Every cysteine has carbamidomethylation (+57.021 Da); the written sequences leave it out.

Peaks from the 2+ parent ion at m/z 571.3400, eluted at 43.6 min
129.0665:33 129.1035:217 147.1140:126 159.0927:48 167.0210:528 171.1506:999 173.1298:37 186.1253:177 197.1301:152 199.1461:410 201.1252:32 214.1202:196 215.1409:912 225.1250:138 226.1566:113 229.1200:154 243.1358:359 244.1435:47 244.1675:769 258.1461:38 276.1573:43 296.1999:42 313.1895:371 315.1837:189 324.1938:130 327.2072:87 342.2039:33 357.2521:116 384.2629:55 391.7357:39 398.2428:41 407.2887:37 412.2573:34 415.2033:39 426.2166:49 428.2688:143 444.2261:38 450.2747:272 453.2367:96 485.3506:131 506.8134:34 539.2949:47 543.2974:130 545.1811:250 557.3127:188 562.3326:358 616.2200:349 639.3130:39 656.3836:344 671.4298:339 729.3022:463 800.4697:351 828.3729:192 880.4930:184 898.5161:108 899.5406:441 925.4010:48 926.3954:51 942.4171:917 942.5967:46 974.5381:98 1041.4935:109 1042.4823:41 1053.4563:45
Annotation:
| m/z | ion |
|---|---|
| 147.1140 | y(1) |
| 244.1675 | y(2) |
| 357.2521 | y(3) |
| 485.3506 | y(4) |
| 671.4298 | y(5) |
| 800.4697 | y(6) |
| 899.5406 | y(7) |
| 450.2747 | y(7)++ |
| 506.8134 | y(8)++ |
| 243.1358 | b(2) |
| 342.2039 | b(3) |
| 898.5161 | b(7) |
| 129.1035 | y(1)-H2O |
| 226.1566 | y(2)-H2O |
| 391.7357 | y(6)-H2O++ |
| 225.1250 | b(2)-H2O |
| 324.1938 | b(3)-H2O |
| 453.2367 | b(4)-H2O |
| 639.3130 | b(5)-H2O |
| 880.4930 | b(7)-H2O |
| 215.1409 | a(2) |
| 562.3326 | precursor-H2O++ |
| 415.2033 | VEW internal |
| 426.2166 | EWK-H2O internal |
| 428.2688 | WKI internal |
| 444.2261 | EWK internal |
| 543.2974 | VEWK internal |
| 557.3127 | EWKI internal |
| 159.0927 | Imm-W |
First choice: EIVEWKIPK
Confidence: 0.99
Formula: C55H88N12O14; Calculated mass: 1140.6543 Da; Bonds covered: 8 of 8; From protein: Protein THEMIS (THEMIS, Q8N1K5); Precursor neutral mass: 1140.665 Da; Residues the ladder does not order: none

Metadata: The biological material was derived from Homo sapiens. Digest: trypsin. Method used for fragmentation: HCD.